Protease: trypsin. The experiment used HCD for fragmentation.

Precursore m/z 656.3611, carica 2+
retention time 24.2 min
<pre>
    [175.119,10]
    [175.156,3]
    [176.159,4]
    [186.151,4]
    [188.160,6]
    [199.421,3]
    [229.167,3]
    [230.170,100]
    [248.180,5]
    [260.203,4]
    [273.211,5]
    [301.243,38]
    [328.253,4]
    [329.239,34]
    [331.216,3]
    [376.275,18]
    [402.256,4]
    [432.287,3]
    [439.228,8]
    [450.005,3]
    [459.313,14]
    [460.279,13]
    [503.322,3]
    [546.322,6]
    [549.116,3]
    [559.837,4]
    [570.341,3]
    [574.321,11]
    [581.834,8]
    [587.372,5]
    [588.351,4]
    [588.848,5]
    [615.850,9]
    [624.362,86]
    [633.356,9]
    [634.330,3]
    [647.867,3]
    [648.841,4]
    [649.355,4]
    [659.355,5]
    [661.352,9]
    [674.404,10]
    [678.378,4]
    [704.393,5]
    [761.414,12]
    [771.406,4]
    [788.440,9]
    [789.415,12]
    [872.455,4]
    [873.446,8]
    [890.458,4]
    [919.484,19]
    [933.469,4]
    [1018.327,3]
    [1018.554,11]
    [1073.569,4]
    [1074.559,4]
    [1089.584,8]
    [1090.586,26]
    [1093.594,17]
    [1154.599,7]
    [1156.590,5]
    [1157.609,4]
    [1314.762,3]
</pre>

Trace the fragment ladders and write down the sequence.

The neutral mass calculated from the precursor m/z 656.3611 and charge 2+ is 1310.708 Da.

b ions, from the N-terminus, starting at a proton (1.007):
b1 329.239: +328.232 = V with the terminal +229.16
b2 460.279: +131.040 = M
b3 574.321: +114.042 = N
b4 661.352: +87.031 = S
b5 789.415: +128.063 = Q
What is left from the last b ion to MH+ less water: 504.29 = a gap, perhaps K(+229.16) + M(+15.99)

Result: [TMT6plex]-VMNSQ(504.29 Da), incomplete where a mass is shown.

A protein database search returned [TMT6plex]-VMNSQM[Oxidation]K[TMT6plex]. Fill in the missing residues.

- M[Oxidation]K[TMT6plex]: calculated 504.293, observed 504.29
Whole peptide: calculated 1310.709 Da, measured 1310.708.

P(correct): 0.99
Labelled peaks:
mz,ion
376.275,y1
329.239,b1
460.279,b2
574.321,b3
661.352,b4
789.415,b5
459.313,y2-CH4SO
587.372,y3-CH4SO
633.356,y3-H2O
674.404,y4-CH4SO
788.440,y5-CH4SO
919.484,y6-CH4SO
771.406,b5-H2O
872.455,b6-CH4SO
301.243,a1
432.287,a2
546.322,a3
761.414,a5
624.362,precursor-CH4SO²⁺
230.170,intact tag